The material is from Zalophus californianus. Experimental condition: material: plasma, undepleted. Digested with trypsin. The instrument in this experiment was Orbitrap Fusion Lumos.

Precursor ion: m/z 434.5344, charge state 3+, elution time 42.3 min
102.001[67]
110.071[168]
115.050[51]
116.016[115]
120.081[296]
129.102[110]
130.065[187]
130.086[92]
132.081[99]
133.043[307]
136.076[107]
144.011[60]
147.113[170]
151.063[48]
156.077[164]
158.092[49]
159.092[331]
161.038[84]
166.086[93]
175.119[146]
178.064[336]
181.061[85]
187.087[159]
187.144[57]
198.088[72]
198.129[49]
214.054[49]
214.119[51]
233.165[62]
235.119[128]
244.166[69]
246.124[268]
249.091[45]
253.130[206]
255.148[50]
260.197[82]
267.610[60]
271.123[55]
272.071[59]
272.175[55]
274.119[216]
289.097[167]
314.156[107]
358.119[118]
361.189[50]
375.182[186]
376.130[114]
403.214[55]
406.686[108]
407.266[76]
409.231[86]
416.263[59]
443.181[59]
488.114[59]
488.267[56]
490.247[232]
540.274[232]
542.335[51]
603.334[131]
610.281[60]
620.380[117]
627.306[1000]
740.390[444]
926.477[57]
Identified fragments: [(156.077, "y1+ +H"), (253.130, "y2+ +P"), (409.231, "y3+ +R"), (540.274, "y4+ +M"), (627.306, "y5+ +S"), (314.156, "y5++"), (740.390, "y6+ +L"), (926.477, "y7+ +W"), (289.097, "b2+ +C(+57.02)Q"), (376.130, "b3+ +S"), (235.119, "y2-H2O+"), (610.281, "y5-NH3+"), (272.071, "b2-NH3+"), (358.119, "b3-H2O+"), (133.043, "a1+"), (246.124, "int(SW-CO)"), (274.119, "int(SW)"), (375.182, "int(SMR)"), (488.267, "int(LSMR)"), (110.071, "immonium H"), (159.092, "immonium W")]
First choice: C(+57.02)QSWLSMRPH
Probability correct: 0.99
Modified residues: carbamidomethylation on C1; Elemental formula: C55H84N18O15S2; Calculated monoisotopic mass: 1300.5805 Da; Precursor mass error: +0.7 ppm; Bonds covered: 8 of 9; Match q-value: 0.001; Protein match: Plasminogen (PLG, A0A6J2DWR4); Organism: Zalophus californianus; Observed mass: 1300.581 Da; Termini: one end was not made by the enzyme; Order taken from the database: C1-Q2